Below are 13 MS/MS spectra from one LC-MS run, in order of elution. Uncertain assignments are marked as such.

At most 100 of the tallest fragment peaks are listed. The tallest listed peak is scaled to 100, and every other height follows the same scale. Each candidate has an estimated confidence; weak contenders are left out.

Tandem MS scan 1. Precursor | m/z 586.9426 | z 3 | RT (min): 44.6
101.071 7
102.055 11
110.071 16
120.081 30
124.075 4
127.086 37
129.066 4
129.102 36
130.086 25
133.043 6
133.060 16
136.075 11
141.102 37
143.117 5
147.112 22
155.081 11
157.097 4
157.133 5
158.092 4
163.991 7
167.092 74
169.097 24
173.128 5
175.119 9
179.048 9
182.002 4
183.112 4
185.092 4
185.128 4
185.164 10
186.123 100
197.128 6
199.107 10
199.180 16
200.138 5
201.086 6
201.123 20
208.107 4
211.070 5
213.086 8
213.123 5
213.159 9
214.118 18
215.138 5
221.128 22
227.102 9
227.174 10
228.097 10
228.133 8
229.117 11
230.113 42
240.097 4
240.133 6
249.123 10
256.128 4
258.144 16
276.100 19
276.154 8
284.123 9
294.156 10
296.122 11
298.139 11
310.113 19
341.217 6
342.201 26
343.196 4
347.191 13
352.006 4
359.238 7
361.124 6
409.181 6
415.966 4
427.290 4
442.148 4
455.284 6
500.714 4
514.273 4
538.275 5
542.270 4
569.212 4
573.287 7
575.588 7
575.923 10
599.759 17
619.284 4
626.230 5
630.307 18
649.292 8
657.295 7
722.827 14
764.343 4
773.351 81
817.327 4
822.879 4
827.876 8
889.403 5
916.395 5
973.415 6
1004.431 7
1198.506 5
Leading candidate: NVTFVH(+57.02)DC(+57.02)VGPEAEK, probability 90%
Fragment assignments: y1 (147.112); y2 (276.154); y3 (347.191); y5 (573.287); y6 (630.307); y8 (889.403); y9 (1004.431); y10 (1198.506); y10++ (599.759); y11++ (649.292); y12++ (722.827); y13++ (773.351); y14++ (822.879); b2 (214.118); y1-H2O (129.102); y1-NH3 (130.086); y2-H2O (258.144); y13-H2O++ (764.343); b3-NH3 (298.139); a2 (186.123); int GPE (284.123); int VH(+57.02)D (409.181); int TFVH(+57.02) (542.270); int VH(+57.02)DC(+57.02) (569.212); immonium E (102.055); immonium H (110.071); immonium F (120.081); immonium C(cam) (133.043)

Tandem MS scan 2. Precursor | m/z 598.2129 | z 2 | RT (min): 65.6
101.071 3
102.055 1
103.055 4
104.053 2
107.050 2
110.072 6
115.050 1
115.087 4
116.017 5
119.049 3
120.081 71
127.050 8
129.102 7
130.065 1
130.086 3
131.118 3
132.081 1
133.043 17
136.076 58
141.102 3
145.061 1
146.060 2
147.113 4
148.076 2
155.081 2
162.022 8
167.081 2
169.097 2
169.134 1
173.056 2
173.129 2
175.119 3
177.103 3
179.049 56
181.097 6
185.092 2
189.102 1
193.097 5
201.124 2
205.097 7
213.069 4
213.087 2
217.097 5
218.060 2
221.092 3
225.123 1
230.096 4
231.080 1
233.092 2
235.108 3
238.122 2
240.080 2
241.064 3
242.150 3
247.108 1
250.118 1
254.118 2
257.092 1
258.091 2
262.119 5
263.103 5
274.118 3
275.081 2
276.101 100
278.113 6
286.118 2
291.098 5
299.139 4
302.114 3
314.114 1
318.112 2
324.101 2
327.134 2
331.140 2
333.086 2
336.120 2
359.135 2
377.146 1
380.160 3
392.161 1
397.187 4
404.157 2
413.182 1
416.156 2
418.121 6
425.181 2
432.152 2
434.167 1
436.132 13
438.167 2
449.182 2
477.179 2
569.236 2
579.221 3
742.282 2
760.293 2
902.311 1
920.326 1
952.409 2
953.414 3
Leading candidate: GDFGGYYC(+57.02)PC(+57.02), probability 99%
Fragment assignments: y1 (179.049); y2 (276.101); y3 (436.132); b2 (173.056); b4 (377.146); b5 (434.167); b7 (760.293); b8 (920.326); y2-H2O (258.091); y3-H2O (418.121); b3-H2O (302.114); b4-H2O (359.135); b5-H2O (416.156); b6-H2O (579.221); b7-H2O (742.282); b8-H2O (902.311); a2 (145.061); int GG (115.050); int FG-CO (177.103); int GY-CO (193.097); int FG (205.097); int GY (221.092); int DF-CO (235.108); int FGG (262.119); int DF (263.103); int GGY (278.113); int YY-CO (299.139); int YC(+57.02) (324.101); int YY (327.134); int FGGY (425.181); immonium F (120.081); immonium C(cam) (133.043); immonium Y (136.076)

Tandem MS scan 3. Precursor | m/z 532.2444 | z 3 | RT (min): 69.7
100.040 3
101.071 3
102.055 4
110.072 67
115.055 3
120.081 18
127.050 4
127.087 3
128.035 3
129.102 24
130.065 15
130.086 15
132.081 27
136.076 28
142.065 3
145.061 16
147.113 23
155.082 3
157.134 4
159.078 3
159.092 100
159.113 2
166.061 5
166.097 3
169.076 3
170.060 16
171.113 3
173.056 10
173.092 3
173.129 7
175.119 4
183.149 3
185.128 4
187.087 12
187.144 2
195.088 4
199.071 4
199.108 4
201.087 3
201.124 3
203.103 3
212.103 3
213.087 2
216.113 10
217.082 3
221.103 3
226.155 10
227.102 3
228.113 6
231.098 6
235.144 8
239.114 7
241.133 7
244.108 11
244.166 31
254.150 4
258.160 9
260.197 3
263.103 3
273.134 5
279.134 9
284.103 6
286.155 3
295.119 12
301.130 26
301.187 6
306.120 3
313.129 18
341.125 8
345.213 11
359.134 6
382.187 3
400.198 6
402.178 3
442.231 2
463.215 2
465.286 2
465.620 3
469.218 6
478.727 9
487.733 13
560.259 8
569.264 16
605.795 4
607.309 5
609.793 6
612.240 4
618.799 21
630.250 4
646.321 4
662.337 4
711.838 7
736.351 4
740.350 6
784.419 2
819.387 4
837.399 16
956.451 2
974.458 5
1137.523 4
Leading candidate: N(+0.98)GWVYHTEFDTPK, probability 90%
Fragment assignments: y1 (147.113); y2 (244.166); y3 (345.213); y5 (607.309); y6 (736.351); y7 (837.399); y8 (974.458); y8++ (487.733); y9 (1137.523); y9++ (569.264); y10++ (618.799); y11++ (711.838); y12++ (740.350); b2 (173.056); b3 (359.134); y1-H2O (129.102); y1-NH3 (130.086); y2-H2O (226.155); y4-H2O (442.231); y7-H2O (819.387); y8-H2O (956.451); y8-H2O++ (478.727); y9-H2O++ (560.259); y10-H2O++ (609.793); b3-H2O (341.125); a2 (145.061); int TP-CO (171.113); int DT-H2O (199.071); int TP (199.108); int TE-CO (203.103); int TE-H2O (213.087); int GW-CO (216.113); int DT (217.082); int HT-H2O (221.103); int TE (231.098); int HT (239.114); int GW (244.108); int WV-CO (258.160); int FD (263.103); int YH-CO (273.134); int WV (286.155); int YH (301.130); int VYH (400.198); int YHT (402.178); immonium E (102.055); immonium H (110.072); immonium F (120.081); immonium Y (136.076); immonium W (159.092)

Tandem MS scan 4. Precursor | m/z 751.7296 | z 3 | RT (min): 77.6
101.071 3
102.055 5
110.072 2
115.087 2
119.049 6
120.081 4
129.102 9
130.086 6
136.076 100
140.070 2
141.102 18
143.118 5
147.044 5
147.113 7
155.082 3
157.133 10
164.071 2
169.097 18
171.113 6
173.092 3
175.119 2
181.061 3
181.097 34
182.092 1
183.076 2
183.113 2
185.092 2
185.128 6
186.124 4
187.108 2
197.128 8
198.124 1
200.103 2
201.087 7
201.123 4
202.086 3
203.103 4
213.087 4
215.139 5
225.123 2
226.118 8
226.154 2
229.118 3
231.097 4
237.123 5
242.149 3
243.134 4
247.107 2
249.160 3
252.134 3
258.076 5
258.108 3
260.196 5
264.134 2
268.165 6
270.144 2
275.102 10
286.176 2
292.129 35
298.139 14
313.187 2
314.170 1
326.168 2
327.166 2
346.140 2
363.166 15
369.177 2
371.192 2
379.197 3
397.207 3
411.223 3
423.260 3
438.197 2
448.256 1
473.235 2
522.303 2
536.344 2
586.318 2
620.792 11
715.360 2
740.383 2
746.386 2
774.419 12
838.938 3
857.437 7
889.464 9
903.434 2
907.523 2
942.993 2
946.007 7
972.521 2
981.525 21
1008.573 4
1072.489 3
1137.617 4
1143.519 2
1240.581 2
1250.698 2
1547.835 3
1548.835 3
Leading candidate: YQALTEPAELETGK(+57.02)ELYIK, probability 60%; else YQALTEPAELETGKE(+57.02)LYIK, probability 15%
Fragment assignments (best match): y1 (147.113); y2 (260.196); y3 (423.260); y4 (536.344); y7 (907.523); y8 (1008.573); y9 (1137.617); y10 (1250.698); y13 (1547.835); y13++ (774.419); y14++ (838.938); y15++ (889.464); y16++ (946.007); y17++ (981.525); b2 (292.129); b3 (363.166); y1-H2O (129.102); y1-NH3 (130.086); y17-H2O++ (972.521); b2-NH3 (275.102); b3-NH3 (346.140); a2 (264.134); int PA-CO (141.102); int AL-CO (157.133); int PA (169.097); int AE-CO (173.092); int AE-H2O (183.076); int AL (185.128); int LT-H2O (197.128); int QA (200.103); int AE (201.087); int TE-CO (203.103); int TE-H2O (213.087); int LT (215.139); int EL-H2O (225.123); int TE (231.097); int EL (243.134); int ALT-H2O (268.165); int ALT (286.176); int EPA (298.139); int QAL (313.187); int AEL (314.170); int PAEL (411.223); int ETGK(+57.02) (473.235); immonium Q (101.071); immonium E (102.055); immonium Y (136.076); y13 isotope (1548.835)

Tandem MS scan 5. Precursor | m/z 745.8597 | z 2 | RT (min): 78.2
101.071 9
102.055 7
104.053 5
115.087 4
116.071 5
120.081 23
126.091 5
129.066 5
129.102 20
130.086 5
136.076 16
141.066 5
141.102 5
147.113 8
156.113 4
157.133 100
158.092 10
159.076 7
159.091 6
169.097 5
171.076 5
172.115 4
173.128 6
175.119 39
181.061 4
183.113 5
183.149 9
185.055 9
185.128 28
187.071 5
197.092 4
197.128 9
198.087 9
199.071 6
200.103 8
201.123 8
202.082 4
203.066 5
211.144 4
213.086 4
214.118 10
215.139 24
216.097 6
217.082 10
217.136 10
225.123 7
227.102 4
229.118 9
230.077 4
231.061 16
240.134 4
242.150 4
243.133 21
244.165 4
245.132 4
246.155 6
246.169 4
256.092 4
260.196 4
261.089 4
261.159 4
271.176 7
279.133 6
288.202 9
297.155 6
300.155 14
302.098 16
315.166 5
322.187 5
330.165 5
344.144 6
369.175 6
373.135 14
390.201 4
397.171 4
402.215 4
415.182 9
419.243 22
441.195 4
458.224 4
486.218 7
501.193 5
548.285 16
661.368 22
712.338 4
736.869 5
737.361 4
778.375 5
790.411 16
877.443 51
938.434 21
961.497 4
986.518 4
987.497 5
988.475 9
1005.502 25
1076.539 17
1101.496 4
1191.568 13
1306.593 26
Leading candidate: AIDDAQSELEMLR, probability 99%
Fragment assignments: y1 (175.119); y2 (288.202); y3 (419.243); y4 (548.285); y5 (661.368); y6 (790.411); y7 (877.443); y8 (1005.502); y9 (1076.539); y10 (1191.568); y11 (1306.593); b2 (185.128); b3 (300.155); b4 (415.182); b5 (486.218); y1-NH3 (158.092); y2-NH3 (271.176); y3-NH3 (402.215); y8-H2O (987.497); y8-NH3 (988.475); b4-H2O (397.171); a2 (157.133); a5 (458.224); int DA-CO (159.076); int DA (187.071); int QS-H2O (198.087); int SE-H2O (199.071); int AQ (200.103); int ID-CO (201.123); int DD-CO (203.066); int EL-CO (215.139); int QS (216.097); int SE (217.082); int ML-CO (217.136); int EL-H2O (225.123); int ID (229.118); int DD (231.061); int EL (243.133); int ML (245.132); int EM (261.089); int DDA (302.098); int SEL (330.165); int IDD (344.144); immonium Q (101.071); immonium E (102.055); immonium M (104.053)

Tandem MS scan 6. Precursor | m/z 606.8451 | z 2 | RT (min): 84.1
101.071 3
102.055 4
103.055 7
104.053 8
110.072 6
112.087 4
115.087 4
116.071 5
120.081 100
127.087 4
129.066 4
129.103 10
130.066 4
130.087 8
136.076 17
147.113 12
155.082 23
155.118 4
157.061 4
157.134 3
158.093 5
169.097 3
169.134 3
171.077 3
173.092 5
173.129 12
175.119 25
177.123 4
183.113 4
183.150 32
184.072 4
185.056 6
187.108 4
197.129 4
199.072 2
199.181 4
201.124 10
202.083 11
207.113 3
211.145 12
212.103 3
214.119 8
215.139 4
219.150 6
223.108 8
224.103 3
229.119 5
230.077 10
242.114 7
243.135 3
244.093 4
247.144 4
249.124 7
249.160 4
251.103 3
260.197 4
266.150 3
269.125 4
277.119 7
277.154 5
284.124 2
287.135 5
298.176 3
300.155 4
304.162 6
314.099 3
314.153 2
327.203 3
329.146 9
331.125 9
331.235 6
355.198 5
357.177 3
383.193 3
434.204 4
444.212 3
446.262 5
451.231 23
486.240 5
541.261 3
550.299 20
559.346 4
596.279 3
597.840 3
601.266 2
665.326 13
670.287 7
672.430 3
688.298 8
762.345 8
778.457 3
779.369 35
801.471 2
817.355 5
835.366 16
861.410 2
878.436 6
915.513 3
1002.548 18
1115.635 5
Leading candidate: PLSNELIDALK, probability 99%
Fragment assignments: y1 (147.113); y2 (260.197); y3 (331.235); y4 (446.262); y5 (559.346); y6 (672.430); y7 (801.471); y8 (915.513); y9 (1002.548); y10 (1115.635); b2 (211.145); b3 (298.176); b5 (541.261); y1-H2O (129.103); y1-NH3 (130.087); a2 (183.150); precursor-H2O++ (597.840); immonium E (102.055)

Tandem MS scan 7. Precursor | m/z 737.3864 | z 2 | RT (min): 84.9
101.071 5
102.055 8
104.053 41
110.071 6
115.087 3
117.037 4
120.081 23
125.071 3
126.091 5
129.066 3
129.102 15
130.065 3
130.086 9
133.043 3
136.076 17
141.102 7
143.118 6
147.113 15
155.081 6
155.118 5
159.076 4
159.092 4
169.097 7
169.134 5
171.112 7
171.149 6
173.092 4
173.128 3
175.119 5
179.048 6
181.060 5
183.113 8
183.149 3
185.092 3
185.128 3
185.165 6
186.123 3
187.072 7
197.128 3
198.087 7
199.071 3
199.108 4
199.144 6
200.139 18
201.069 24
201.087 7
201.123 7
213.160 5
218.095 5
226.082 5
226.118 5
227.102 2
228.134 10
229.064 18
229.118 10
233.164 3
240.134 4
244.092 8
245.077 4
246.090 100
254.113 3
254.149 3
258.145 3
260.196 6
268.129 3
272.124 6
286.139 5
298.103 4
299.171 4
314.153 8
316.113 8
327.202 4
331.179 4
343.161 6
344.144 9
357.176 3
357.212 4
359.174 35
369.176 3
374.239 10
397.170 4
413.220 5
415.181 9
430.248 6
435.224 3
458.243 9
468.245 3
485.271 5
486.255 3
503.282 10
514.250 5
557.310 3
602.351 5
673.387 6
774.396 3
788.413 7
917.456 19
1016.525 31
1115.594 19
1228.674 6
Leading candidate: MNIVVEDAVENLK, probability 99%
Fragment assignments: y1 (147.113); y2 (260.196); y3 (374.239); y4 (503.282); y5 (602.351); y6 (673.387); y7 (788.413); y8 (917.456); y9 (1016.525); y10 (1115.594); y11 (1228.674); b2 (246.090); b3 (359.174); b4 (458.243); b5 (557.310); y1-H2O (129.102); y1-NH3 (130.086); y3-NH3 (357.212); y4-H2O (485.271); y4-NH3 (486.255); b2-NH3 (229.064); a2 (218.095); a3 (331.179); a4 (430.248); int AV-CO (143.118); int DA-CO (159.076); int AV (171.112); int VV-CO (171.149); int IV-CO (185.165); int DA (187.072); int VV (199.144); int NI-CO (200.139); int VE-CO (201.123); int IV (213.160); int EN-H2O (226.082); int NI (228.134); int VE (229.118); int EN (244.092); int ED (245.077); int DAV (286.139); int EDA-H2O (298.103); int EDA (316.113); int NIV (327.202); int VEN (343.161); int VED (344.144); int ENL (357.176); int VEDA (415.181); immonium E (102.055); immonium M (104.053)

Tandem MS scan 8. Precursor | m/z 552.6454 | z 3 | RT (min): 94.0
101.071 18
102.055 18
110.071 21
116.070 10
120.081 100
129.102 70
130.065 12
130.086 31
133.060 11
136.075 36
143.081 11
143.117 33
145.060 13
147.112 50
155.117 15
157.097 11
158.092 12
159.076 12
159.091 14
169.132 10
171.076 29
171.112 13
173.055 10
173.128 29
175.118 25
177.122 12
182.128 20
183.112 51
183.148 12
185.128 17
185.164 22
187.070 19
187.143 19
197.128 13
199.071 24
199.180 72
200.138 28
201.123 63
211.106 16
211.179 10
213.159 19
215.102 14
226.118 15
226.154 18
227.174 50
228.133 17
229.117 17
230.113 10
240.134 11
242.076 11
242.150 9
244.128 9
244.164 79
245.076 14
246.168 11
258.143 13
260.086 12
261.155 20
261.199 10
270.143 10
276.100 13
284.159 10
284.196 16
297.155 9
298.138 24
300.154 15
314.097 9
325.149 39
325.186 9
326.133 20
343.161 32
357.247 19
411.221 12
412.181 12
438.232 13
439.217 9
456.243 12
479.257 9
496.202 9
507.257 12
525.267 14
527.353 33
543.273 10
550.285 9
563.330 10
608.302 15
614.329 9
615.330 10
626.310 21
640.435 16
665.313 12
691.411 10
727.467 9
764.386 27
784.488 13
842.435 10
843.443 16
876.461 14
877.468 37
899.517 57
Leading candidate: QVDISTLN(+0.98)GSIGILPK, probability 90%
Fragment assignments: y1 (147.112); y2 (244.164); y3 (357.247); y5 (527.353); y6 (640.435); y7 (727.467); y8 (784.488); y9 (899.517); b2 (228.133); b3 (343.161); b4 (456.243); b5 (543.273); y1-H2O (129.102); y1-NH3 (130.086); y2-H2O (226.154); b2-NH3 (211.106); b3-H2O (325.149); b3-NH3 (326.133); b4-H2O (438.232); b4-NH3 (439.217); b5-H2O (525.267); b6-H2O (626.310); a1 (101.071); a2 (200.138); int GSI-H2O (240.134); int N(+0.98)GS-H2O (242.076); int GSI (258.143); int N(+0.98)GS (260.086); int IGI (284.196)

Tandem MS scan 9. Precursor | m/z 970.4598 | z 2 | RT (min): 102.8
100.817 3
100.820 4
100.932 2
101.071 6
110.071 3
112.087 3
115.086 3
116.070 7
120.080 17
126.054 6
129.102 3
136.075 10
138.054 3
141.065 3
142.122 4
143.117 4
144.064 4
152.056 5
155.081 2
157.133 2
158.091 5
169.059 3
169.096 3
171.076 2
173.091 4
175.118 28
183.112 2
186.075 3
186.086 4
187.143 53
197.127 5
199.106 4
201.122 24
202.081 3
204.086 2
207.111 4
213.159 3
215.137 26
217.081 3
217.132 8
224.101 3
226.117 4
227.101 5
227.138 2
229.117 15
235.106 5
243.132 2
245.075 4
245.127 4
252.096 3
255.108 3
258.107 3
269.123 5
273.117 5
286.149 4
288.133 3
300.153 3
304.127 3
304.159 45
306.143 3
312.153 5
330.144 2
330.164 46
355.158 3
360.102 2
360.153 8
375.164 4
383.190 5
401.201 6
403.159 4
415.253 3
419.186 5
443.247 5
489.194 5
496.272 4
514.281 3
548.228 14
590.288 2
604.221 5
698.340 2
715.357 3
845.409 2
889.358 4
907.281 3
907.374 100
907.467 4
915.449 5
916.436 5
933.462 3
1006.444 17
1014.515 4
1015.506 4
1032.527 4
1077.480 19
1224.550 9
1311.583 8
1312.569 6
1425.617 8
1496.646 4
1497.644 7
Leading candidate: TLDIANSFAVPFDEDER via the M+1 peak, probability 99%
Fragment assignments: y1 (175.118); y2 (304.159); y3 (419.186); y4 (548.228); y7 (907.374); y8 (1006.444); y9 (1077.480); y10 (1224.550); y11 (1311.583); y12 (1425.617); y13 (1496.646); b2 (215.137); b3 (330.164); b4 (443.247); b5 (514.281); b7 (715.357); b9 (933.462); b10 (1032.527); y1-NH3 (158.091); y2-H2O (286.149); y7-H2O (889.358); b2-H2O (197.127); b3-H2O (312.153); b5-H2O (496.272); b9-H2O (915.449); b9-NH3 (916.436); b10-H2O (1014.515); b10-NH3 (1015.506); a2 (187.143); a4 (415.253); int AN (186.086); int LD-CO (201.122); int NS (202.081); int SF-CO (207.111); int DE-CO (217.081); int PF-CO (217.132); int LD (229.117); int SF (235.106); int DE (245.075); int PF (245.127); int ANS-H2O (255.108); int ANS (273.117); int SFA-H2O (288.133); int DIA (300.153); int SFA (306.143); int DED (360.102); int PFD (360.153); int PFDE (489.194); int PFDED (604.221); immonium R-NH3 (112.087); immonium F (120.080); y13 isotope (1497.644)

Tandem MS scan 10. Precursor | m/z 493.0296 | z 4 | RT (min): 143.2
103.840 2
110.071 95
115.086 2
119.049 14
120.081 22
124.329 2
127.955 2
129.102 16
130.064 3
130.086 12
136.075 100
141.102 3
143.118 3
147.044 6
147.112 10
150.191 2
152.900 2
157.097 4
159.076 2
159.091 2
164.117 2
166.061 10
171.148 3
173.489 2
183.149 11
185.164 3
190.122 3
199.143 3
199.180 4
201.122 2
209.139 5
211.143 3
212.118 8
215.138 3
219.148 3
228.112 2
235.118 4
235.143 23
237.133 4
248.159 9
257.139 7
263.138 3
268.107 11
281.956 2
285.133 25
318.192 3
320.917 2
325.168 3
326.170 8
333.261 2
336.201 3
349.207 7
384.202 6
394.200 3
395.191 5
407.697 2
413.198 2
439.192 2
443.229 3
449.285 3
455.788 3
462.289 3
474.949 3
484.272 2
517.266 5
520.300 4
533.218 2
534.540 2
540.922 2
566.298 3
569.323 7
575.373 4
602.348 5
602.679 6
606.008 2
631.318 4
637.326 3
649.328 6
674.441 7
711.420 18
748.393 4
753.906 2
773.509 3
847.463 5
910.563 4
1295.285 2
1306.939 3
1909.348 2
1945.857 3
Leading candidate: YVFHPLDSVHVVLITTK via the M+1 peak, probability 99%
Fragment assignments: y1 (147.112); y2 (248.159); y3 (349.207); y4 (462.289); y5 (575.373); y6 (674.441); y7 (773.509); y8 (910.563); y8++ (455.788); y13++ (711.420); y14+++ (520.300); y15+++ (569.323); y16+++ (602.348); b2 (263.138); b13++ (753.906); y1-H2O (129.102); y1-NH3 (130.086); a2 (235.143); int VV-CO (171.148); int PL-CO (183.149); int VV (199.143); int VH-CO (209.139); int PL (211.143); int IT (215.138); int HP (235.118); int VH (237.133); int FH-CO (257.139); int FH (285.133); int PLD (326.170); int VHV (336.201); int VFH (384.202); int PLDS (413.198); int DSVH (439.192); int HVVL (449.285); int PLDSVH (649.328); immonium H (110.071); immonium F (120.081); immonium Y (136.075); y16+++ isotope (602.679)

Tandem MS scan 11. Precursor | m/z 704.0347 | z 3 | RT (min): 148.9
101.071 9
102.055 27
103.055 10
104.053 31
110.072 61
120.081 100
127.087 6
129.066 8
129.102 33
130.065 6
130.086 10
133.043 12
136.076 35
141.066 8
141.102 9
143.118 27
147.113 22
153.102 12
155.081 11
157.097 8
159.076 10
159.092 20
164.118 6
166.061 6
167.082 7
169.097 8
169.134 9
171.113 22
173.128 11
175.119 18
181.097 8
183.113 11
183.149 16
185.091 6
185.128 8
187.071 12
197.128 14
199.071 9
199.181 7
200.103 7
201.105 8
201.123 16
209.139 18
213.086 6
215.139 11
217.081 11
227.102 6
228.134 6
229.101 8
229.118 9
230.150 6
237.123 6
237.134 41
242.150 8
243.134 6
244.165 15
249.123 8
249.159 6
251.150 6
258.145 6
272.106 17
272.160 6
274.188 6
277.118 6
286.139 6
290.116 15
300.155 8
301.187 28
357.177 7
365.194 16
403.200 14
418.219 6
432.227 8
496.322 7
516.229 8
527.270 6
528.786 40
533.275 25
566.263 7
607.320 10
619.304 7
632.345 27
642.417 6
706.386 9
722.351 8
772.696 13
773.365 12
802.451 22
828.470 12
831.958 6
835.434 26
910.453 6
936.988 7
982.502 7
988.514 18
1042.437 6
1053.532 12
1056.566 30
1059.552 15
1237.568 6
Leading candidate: VHQLEVEFAPMFNALHVK via the M+1 peak, probability 99%
Fragment assignments: y1 (147.113); y4 (496.322); y7 (828.470); y9 (1056.566); y9++ (528.786); y16++ (936.988); b2 (237.134); b3 (365.194); b5 (607.320); b6 (706.386); b7 (835.434); b7++ (418.219); b8 (982.502); b9 (1053.532); b9++ (527.270); y1-H2O (129.102); y1-NH3 (130.086); a2 (209.139); immonium Q (101.071); immonium E (102.055); immonium M (104.053); immonium H (110.072); immonium F (120.081)

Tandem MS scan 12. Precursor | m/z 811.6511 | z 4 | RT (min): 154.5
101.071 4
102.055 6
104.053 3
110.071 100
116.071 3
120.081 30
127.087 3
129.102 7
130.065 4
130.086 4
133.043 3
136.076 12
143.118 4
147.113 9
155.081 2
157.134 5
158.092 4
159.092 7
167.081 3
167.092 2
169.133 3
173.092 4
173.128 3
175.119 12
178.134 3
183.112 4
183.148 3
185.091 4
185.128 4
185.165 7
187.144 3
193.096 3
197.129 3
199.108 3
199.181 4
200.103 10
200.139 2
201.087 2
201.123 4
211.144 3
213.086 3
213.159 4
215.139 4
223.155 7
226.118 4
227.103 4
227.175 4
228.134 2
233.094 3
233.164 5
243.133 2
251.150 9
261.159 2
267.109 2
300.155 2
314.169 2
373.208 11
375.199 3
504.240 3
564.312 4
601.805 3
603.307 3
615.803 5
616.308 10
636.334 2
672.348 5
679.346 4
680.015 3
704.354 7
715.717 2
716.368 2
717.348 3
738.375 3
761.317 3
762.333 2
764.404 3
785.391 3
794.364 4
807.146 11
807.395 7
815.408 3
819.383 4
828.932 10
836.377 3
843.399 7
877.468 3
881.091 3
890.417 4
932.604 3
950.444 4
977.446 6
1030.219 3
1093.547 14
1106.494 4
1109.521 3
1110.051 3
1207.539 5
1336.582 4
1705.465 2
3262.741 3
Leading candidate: EMLSRPELHHILAELHETESADTVEAER via the M+1 peak, probability 98%
Fragment assignments: y1 (175.119); y3 (375.199); y4 (504.240); y5 (603.307); y6 (704.354); y7 (819.383); y8 (890.417); y9 (977.446); y10 (1106.494); y11 (1207.539); y12 (1336.582); y17++ (950.444); y19+++ (717.348); b7 (843.399); b9 (1093.547); b10++ (615.803); b11++ (672.348); b13++ (764.404); b14++ (828.932); b16+++ (636.334); b17+++ (679.346); y1-NH3 (158.092); b5-H2O++ (300.155); a1 (102.055); a2 (233.094); a7 (815.408); precursor-NH3++++ (807.146); int LA-CO (157.134); int AE-CO (173.092); int LS-CO (173.128); int LS-H2O (183.112); int LA (185.128); int PE-CO (199.108); int IL-CO (199.181); int AE (201.087); int LS (201.123); int EL-CO (215.139); int LH-CO (223.155); int PE (227.103); int IL (227.175); int EL (243.133); int LH (251.150); int HE (267.109); int LAE (314.169); immonium M (104.053); immonium H (110.071); b10++ isotope (616.308); precursor-NH3++++ isotope (807.395)

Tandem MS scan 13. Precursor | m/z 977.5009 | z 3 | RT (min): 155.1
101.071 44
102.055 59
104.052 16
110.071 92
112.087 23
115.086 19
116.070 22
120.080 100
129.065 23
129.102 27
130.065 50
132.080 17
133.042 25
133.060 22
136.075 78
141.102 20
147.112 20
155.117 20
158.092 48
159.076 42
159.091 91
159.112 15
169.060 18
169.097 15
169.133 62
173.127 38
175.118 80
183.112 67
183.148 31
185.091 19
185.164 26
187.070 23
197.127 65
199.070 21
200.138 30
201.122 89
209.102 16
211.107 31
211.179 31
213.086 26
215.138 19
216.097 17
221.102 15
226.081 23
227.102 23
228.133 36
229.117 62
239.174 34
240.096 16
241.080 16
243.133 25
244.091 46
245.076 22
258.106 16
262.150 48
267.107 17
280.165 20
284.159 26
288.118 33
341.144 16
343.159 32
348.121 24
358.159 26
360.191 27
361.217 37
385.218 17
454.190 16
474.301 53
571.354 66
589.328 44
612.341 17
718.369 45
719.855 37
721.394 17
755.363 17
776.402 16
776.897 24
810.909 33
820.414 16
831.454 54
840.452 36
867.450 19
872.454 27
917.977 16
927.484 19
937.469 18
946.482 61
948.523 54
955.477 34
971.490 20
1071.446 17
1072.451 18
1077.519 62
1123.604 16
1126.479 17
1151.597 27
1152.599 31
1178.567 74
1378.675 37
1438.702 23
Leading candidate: EVDQVIRDPVTGEISLTMDLEDLVSR via the M+1 peak, probability 99%
Fragment assignments: y1 (175.118); y2 (262.150); y3 (361.217); y4 (474.301); y5 (589.328); y6 (718.369); y7 (831.454); y8 (946.482); y9 (1077.519); y10 (1178.567); y12 (1378.675); y14++ (810.909); b2 (229.117); b7 (840.452); b8 (955.477); b10 (1151.597); b13 (1438.702); b13++ (719.855); b14++ (776.402); y1-NH3 (158.092); b2-H2O (211.107); b4-H2O (454.190); b8-H2O (937.469); b16-H2O++ (867.450); b17-H2O++ (917.977); a1 (102.055); a2 (201.122); a8 (927.484); a10 (1123.604); precursor-NH3+++ (971.490); int TGE (288.118); int VDQ (343.159); int TMD (348.121); int DLE (358.159); int IRD (385.218); immonium Q (101.071); immonium M (104.052); immonium R-NH3 (112.087); b14++ isotope (776.897); b10 isotope (1152.599)

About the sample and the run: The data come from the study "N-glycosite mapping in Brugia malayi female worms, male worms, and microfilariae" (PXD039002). Source organism: Brugia malayi. Recorded for this sample: material: microfilariae; time: microfilariae; treatment: PNGase F deglycosylation in 18O water; extract: total tryptic peptides (no enrichment). Enzyme: trypsin. Acquisition details: instrument Q Exactive, fragmentation HCD.